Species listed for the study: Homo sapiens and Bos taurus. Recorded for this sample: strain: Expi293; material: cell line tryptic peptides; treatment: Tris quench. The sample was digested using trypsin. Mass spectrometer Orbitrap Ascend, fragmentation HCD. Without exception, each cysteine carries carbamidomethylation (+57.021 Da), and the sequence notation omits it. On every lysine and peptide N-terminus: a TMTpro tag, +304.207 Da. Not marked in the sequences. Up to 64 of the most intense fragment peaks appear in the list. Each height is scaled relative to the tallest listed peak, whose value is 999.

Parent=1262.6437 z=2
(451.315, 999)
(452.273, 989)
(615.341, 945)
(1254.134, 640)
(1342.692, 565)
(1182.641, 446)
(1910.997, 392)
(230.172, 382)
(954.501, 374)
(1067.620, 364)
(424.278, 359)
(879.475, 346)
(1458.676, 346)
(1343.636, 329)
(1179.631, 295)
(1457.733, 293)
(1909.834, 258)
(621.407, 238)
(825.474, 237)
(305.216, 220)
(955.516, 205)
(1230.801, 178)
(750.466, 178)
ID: FYPLEIDYGQDEEAVK, fairly confident, 90%
Chemical formula: C104[13C]14H176N20[15N]4O36
Calculated monoisotopic mass: 2523.3030 Da
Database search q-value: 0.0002
Neutral mass: 2523.273 Da
Ions assigned: whole tag at 305.22; y(1) at 451.32; b(2) at 615.34; y(4) at 750.47; b(4) at 825.47; b(6) at 1067.62; y(8) at 1179.63; b(7) at 1182.64; precursor-NH3 2+ at 1254.13; y(9) at 1342.69; y(10) at 1457.73